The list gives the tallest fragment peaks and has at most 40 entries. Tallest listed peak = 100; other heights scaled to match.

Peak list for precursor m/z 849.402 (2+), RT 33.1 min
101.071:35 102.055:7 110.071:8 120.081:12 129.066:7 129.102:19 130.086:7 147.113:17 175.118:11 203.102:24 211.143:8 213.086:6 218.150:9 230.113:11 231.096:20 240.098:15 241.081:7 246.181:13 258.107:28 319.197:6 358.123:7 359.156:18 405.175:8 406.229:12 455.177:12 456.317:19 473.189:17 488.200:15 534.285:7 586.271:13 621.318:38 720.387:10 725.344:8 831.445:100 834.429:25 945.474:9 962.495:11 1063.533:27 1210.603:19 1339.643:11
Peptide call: TEQEFTQNVSQSTAK
Estimated probability: 99%
Modified residues: none
Formula: C70H112N20O29
Theoretical neutral mass: 1696.7904 Da
Matched intensity: 65%
Bonds covered: 13 of 14
From protein: Eukaryotic translation initiation factor 4G1, isoform B (eIF4G1, A8DZ29)
Protein positions: 1094-1108
Observed mass: 1696.789 Da
Stretches of unproven order: T1-E2
Identified fragments: 101.071 -> immonium Q, 102.055 -> immonium E, 120.081 -> immonium F, 129.102 -> y1-18, 130.086 -> y1-17, 147.113 -> y1, 203.102 -> a2, 213.086 -> b2-18, 218.150 -> y2, 230.113 -> int(TQ), 231.096 -> b2, 240.098 -> int(EQ-18), 258.107 -> int(EQ), 319.197 -> y3, 359.156 -> b3, 405.175 -> int(QEF), 406.229 -> y4, 488.200 -> b4, 534.285 -> y5, 621.318 -> y6, 720.387 -> y7, 725.344 -> y13-18(2+), 834.429 -> y8, 962.495 -> y9, 1063.533 -> y10, 1210.603 -> y11, 1339.643 -> y12

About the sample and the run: Sample organism: Drosophila melanogaster. Protein cleavage by trypsin. Fragmentation by HCD; spectra measured on Q Exactive.